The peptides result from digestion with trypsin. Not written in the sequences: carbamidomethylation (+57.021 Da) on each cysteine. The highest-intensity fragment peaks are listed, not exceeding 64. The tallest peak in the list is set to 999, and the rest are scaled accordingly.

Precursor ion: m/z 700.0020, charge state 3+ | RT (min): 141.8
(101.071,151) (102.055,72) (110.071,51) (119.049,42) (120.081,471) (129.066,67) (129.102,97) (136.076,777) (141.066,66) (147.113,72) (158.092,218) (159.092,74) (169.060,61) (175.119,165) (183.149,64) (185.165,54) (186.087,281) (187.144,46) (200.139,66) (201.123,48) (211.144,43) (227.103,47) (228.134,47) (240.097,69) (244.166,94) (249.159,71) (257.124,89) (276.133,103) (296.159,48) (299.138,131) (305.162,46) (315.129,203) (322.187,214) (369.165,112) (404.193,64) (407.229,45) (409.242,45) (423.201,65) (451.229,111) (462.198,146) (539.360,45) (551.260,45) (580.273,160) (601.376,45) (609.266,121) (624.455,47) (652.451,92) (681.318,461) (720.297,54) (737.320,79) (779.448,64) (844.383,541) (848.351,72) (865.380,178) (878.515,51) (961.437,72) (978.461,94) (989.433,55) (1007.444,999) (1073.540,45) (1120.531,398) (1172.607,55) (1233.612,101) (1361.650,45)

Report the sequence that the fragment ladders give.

Precursor (3+) at m/z 700.0020: neutral mass 2096.984 Da.

y-ion series, C-terminus onward, starting at 19.018 (water plus a proton):
y1 175.119: +156.101 = R
y2 322.187: +147.068 = F
y3 451.229: +129.042 = E
y4 580.273: +129.044 = E
y5 681.318: +101.045 = T
y6 844.383: +163.065 = Y
y7 1007.444: +163.061 = Y
y8 1120.531: +113.087 = L/I
y9 1233.612: +113.081 = L/I
What is left from the last y ion to MH+: 864.38 = an unassigned stretch

b ions in order from the N-terminus, measured from a proton (1.007):
b2 186.087: +185.080 = a gap, perhaps A + N, or G + Q
b3 315.129: +129.042 = E
b4 462.198: +147.069 = F
b5 609.266: +147.068 = F
b6 737.320: +128.054 = Q
b7 865.380: +128.060 = Q
b8 978.461: +113.081 = L/I

These steps get as far as <185.080>EFFQQLLYYTEEFR, leaving the gaps open. Leu and Ile weigh the same, so both are written L.

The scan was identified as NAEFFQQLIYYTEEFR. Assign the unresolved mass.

185.080 = NA (calculated 185.080)
Total: 2096.984 Da calculated, 2096.984 Da from the precursor.

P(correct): 99%
Labelled peaks: 175.119 y1; 322.187 y2; 451.229 y3; 580.273 y4; 681.318 y5; 844.383 y6; 1007.444 y7; 1120.531 y8; 1233.612 y9; 186.087 b2; 315.129 b3; 462.198 b4; 609.266 b5; 737.320 b6; 865.380 b7; 978.461 b8; 305.162 y2-NH3; 989.433 y7-H2O; 169.060 b2-NH3; 720.297 b6-NH3; 848.351 b7-NH3; 961.437 b8-NH3; 1073.540 b9-H2O; 158.092 a2; 257.124 internal-QQ; 276.133 internal-FQ; 404.193 internal-FQQ; 423.201 internal-FFQ; 551.260 internal-FFQQ; 101.071 immonium Q; 102.055 immonium E; 120.081 immonium F; 136.076 immonium Y